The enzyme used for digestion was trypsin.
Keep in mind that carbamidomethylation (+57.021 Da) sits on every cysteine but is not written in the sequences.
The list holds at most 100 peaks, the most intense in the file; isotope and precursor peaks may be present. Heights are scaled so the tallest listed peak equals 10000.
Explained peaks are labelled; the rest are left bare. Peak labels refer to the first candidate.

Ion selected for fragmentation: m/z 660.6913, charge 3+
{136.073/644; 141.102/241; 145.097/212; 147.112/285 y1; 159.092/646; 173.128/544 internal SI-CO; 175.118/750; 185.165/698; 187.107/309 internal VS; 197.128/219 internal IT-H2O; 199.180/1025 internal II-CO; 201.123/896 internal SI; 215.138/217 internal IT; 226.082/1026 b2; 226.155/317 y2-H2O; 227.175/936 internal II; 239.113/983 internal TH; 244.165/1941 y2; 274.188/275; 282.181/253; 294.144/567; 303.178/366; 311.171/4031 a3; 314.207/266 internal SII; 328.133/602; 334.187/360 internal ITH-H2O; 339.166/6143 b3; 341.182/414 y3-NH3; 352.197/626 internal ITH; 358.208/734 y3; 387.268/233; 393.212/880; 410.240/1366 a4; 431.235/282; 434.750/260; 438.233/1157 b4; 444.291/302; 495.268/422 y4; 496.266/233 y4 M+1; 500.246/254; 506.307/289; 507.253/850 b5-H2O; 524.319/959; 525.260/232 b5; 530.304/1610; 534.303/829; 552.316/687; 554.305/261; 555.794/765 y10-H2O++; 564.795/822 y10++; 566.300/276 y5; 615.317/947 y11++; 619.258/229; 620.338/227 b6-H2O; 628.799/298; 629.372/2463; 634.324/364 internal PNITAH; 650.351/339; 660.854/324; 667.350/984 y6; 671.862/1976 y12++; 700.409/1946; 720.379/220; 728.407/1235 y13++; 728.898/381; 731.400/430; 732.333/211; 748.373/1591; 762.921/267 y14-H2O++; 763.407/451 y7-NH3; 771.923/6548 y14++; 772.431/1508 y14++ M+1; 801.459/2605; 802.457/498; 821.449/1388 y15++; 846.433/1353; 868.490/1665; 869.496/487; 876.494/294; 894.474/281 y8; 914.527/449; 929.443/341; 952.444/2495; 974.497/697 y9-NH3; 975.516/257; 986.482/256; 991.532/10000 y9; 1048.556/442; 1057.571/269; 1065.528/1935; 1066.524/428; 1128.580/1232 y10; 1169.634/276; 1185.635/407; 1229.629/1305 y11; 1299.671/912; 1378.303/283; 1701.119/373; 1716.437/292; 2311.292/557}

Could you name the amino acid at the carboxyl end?
Residue: lysine (K).

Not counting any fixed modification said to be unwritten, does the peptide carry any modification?
Yes. Modification entry: cyclisation to pyroglutamate on the N-terminus.

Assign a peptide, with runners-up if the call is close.
1. (pyro)-QNLVSIITHPNITAHNPK, confident, 99%

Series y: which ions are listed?
y1, y2, y3, y4, y5, y6, y8, y9, y10, y11, y12, y13, y14 and y15.